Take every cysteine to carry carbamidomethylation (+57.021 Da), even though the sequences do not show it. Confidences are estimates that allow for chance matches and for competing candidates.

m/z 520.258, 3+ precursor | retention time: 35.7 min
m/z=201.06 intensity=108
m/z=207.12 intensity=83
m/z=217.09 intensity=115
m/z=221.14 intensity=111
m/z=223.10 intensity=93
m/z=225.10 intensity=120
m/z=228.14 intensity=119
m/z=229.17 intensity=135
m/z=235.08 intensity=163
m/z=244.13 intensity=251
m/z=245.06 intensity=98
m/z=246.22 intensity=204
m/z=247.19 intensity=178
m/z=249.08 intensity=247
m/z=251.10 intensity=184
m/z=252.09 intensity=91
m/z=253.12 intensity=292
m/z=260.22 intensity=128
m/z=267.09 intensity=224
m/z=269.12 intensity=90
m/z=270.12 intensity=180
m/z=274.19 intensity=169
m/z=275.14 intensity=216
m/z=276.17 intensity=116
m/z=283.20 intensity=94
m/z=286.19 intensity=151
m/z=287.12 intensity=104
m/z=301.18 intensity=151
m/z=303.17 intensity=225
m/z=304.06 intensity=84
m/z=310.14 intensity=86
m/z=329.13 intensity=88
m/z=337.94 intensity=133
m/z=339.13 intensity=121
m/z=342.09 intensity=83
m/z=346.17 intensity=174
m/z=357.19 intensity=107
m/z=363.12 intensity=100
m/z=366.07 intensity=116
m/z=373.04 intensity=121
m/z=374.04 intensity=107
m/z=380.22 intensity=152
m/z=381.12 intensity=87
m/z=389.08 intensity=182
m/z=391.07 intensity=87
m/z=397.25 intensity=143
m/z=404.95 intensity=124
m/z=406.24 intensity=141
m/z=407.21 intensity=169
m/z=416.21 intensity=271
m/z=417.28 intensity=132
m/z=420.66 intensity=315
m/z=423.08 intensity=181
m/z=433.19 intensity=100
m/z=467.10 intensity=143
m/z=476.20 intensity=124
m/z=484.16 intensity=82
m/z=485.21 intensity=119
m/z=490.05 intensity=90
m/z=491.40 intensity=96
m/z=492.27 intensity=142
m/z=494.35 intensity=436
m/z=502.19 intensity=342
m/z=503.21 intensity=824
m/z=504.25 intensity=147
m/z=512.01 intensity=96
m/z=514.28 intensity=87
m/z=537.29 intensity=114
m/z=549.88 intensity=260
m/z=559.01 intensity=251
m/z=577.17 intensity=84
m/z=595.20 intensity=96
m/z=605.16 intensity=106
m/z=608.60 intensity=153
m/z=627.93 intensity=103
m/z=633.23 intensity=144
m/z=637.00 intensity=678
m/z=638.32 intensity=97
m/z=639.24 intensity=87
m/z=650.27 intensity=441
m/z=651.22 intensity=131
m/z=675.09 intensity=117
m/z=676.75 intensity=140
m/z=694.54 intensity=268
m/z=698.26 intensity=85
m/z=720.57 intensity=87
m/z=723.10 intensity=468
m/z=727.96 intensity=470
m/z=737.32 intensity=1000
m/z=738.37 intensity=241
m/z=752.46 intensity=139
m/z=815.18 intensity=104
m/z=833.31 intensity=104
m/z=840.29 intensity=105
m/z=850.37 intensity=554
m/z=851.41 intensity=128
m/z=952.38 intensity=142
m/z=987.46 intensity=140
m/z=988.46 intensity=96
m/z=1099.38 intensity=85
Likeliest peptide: NGDGVEHLSFSIQR, 99%
Modified residues: none
Formula: C66H103N21O23
Monoisotopic mass: 1557.7536 Da
Cleavages seen: 11 of 13
Protein: SkfA peptide export ATP-binding protein SkfE (skfE, O31427)
Protein positions: 15-28
Species: Bacillus subtilis
Measured neutral mass: 1557.752 Da
Order not fixed by the main ion series: G4-V5, Q13-R14
Peak annotations: 303.17 = y2; 416.21 = y3; 485.21 = y4-H2O or y8-H2O++; 494.35 = y8++; 503.21 = y4; 504.25 = y4 iso1; 559.01 = y9++; 633.23 = y5-NH3; 637.00 = y11++; 650.27 = y5; 651.22 = y5 iso1; 694.54 = y12++; 723.10 = y13++; 737.32 = y6; 738.37 = y6 iso1; 850.37 = y7; 851.41 = y7 iso1; 987.46 = y8; 988.46 = y8 iso1

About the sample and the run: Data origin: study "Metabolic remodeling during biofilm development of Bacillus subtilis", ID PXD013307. The sample was taken from Bacillus subtilis subsp. subtilis NCIB 3610 = ATCC 6051 = DSM 10. The sample: strain: NCIB 3610; material: pellicle biofilm cells; time: 28 h. Proteins were subjected to digestion with trypsin. For these spectra the fragmentation method was HCD. Low-resolution MS/MS; allow 0.5 m/z on fragment masses.